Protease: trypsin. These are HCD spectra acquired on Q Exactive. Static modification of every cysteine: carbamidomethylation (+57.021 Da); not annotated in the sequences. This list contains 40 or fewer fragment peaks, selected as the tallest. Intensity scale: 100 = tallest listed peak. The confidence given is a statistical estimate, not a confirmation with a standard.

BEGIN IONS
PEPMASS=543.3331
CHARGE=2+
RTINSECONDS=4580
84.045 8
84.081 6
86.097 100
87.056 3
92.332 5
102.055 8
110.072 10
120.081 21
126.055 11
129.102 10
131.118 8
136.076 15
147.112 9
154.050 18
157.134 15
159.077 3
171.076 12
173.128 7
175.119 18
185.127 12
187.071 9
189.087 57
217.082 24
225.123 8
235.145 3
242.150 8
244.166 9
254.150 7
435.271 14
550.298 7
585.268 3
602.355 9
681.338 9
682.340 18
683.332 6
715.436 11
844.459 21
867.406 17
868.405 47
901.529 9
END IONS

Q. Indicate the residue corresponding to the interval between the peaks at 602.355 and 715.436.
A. Subtraction gives 113.081, which matches the residue mass of leucine or isoleucine (L/I) (113.084).

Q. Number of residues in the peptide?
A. Its length is 11 residues.

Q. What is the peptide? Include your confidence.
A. IASVLGISTPK
Certainty: 99%

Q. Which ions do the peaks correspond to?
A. 147.112 y1; 244.166 y2; 602.355 y6; 715.436 y7; 901.529 y9; 185.127 b2; 129.102 y1-H2O; 254.150 b3-H2O; 157.134 a2; 84.081 imm(K-NH3); 86.097 imm(L/I)
Another precursor seems to contribute: SEGEMDFLR, 2+, precursor 542.24. Ions: 175.119 y1; 217.082 b2; 435.271 y3; 550.298 y4; 681.338 y5; 867.406 y7